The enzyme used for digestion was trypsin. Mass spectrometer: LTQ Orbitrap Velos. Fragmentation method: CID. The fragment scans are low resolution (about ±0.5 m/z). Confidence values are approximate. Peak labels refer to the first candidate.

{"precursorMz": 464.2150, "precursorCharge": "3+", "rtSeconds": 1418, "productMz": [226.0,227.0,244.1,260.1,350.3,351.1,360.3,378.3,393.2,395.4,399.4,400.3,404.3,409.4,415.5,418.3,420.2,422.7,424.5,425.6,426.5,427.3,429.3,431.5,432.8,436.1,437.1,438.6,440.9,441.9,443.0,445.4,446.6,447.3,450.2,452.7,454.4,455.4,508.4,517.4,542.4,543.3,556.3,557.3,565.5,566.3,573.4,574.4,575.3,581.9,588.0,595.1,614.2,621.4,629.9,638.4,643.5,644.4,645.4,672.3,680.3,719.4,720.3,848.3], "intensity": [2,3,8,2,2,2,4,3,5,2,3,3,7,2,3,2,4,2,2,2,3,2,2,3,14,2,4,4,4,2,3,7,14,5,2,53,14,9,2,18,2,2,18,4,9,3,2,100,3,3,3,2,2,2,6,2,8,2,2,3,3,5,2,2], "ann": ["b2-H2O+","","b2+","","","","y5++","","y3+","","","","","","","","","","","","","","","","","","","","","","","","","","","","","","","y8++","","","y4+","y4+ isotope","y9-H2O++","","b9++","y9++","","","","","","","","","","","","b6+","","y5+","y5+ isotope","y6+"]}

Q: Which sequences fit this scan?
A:
* DQNGKEYYM(+15.99)VK (almost certain, 99%)

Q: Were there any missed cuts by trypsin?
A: Yes, 1: after K5.

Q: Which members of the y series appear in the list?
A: y3, y4, y5, y6, y8 and y9.

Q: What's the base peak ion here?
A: The peak at m/z 574.4 comes from y9++, that is, the last 9 residues (NGKEYYMVK), charge 2+.